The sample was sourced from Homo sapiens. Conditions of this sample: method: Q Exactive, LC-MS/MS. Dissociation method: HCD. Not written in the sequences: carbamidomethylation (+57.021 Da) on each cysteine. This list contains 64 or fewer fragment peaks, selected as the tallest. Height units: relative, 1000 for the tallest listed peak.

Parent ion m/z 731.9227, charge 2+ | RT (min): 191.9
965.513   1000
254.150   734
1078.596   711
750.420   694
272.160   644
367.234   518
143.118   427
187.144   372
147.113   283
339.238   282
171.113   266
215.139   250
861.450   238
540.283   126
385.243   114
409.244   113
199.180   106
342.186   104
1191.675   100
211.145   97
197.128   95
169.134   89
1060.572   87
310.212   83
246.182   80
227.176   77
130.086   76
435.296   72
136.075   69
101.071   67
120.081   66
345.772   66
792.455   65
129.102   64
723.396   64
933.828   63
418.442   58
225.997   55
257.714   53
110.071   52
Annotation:
| m/z | ion |
|---|---|
| 147.113 | y1 +K |
| 246.182 | y2 +V |
| 409.244 | y3 +Y |
| 540.283 | y4 +M |
| 750.420 | y6 +PL |
| 965.513 | y8 +SQ |
| 1078.596 | y9 +L |
| 1191.675 | y10 +I |
| 171.113 | b2 +GL |
| 272.160 | b3 +T |
| 385.243 | b4 +I |
| 129.102 | y1-H2O |
| 130.086 | y1-NH3 |
| 861.450 | y7-NH3 |
| 254.150 | b3-H2O |
| 367.234 | b4-H2O |
| 792.455 | b8-H2O |
| 143.118 | a2 |
| 187.144 | internal LT-CO |
| 197.128 | internal LT-H2O |
| 199.180 | internal IL-CO |
| 211.145 | internal PL |
| 215.139 | internal LT |
| 227.176 | internal IL |
| 342.186 | internal PLM |
| 101.071 | immonium Q |
| 136.075 | immonium Y |
Possible peptides:
* GLTILSQPLMYVK (99%)
PTMs: none
Formula: C68H115N15O18S
Precursor mass error: +3.0 ppm
Matched intensity: 87%
Bonds covered: 9 of 12
Protein: Mitochondrial carrier homolog 2 (MTCH2, Q9Y6C9)
Protein positions: 13-25
Protein's organism: Homo sapiens
Precursor neutral mass: 1461.831 Da